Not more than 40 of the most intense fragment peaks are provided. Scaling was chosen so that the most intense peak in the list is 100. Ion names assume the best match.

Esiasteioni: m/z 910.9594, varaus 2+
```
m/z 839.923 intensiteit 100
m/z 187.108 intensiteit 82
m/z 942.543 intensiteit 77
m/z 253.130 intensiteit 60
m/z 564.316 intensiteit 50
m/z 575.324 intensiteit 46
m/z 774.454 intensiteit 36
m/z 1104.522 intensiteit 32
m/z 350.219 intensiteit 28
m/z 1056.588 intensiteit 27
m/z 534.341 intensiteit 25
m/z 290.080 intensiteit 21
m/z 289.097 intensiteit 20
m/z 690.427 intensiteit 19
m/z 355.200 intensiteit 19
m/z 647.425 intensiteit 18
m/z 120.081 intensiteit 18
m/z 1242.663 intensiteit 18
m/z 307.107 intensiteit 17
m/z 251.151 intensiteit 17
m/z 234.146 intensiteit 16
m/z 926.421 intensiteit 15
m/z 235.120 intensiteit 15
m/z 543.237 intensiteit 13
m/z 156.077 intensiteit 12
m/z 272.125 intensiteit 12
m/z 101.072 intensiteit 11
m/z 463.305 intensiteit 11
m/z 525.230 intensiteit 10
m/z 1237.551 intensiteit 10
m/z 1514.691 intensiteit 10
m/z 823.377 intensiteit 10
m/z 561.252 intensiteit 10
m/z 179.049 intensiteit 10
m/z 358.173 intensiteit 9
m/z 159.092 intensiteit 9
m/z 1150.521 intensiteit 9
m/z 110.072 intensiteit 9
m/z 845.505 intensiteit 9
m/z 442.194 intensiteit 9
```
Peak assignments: 234.146 -> y2 +SK; 575.324 -> y5 +PMI; 839.923 -> y16 2+; 120.081 -> immonium F
Proposed peptides:
1. AAPPSISSSVFSDPMISK 0.50
Measured neutral mass: 1819.904 Da

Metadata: Experimental condition: organism: Gallus gallus; fraction: high-pH fraction 7. Digest: trypsin. Peptides were fragmented with HCD and the spectra were recorded on Q Exactive.